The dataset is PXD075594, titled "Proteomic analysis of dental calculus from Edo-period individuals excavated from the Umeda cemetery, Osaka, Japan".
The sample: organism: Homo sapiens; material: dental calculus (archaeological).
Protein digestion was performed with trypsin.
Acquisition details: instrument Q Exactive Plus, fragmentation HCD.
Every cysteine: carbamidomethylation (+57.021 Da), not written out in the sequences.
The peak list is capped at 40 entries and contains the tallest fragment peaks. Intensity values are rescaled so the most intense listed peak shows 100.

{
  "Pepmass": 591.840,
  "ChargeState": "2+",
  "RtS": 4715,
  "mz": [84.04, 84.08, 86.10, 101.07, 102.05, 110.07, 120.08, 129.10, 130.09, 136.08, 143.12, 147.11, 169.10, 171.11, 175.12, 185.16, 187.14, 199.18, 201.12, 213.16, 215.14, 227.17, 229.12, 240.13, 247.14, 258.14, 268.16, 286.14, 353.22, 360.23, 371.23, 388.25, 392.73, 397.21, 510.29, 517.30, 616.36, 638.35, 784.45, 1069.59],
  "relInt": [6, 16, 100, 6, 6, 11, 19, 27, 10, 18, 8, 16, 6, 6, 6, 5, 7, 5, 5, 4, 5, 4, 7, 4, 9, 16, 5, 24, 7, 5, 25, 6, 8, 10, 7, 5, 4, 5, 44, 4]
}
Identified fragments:
- immonium E-H2O, 84.04
- immonium K-NH3, 84.08
- immonium L/I, 86.10
- immonium Q, 101.07
- immonium E, 102.05
- y1-H2O, 129.10
- y1-NH3, 130.09
- internal-GI-CO, 143.12
- y1, 147.11
- internal-PA, 169.10
- internal-GI, 171.11
- a2, 201.12
- b2, 229.12
- a3, 258.14
- internal-GIP, 268.16
- b3, 286.14
- y3-NH3, 371.23
- y3, 388.25
- y7++, 392.73
- internal-PAVE, 397.21
- internal-PAVEL, 510.29
- y4, 517.30
- y5, 616.36
- internal-PAVELQ, 638.35
- y7, 784.45
- y10, 1069.59
Possible peptides: {"LN[Deamidated]GIPAVELQK": "99%"}
Formula: C53H91N13O17
Explained intensity: 77%
Residues the ladder does not order: P5-A6, L9-Q10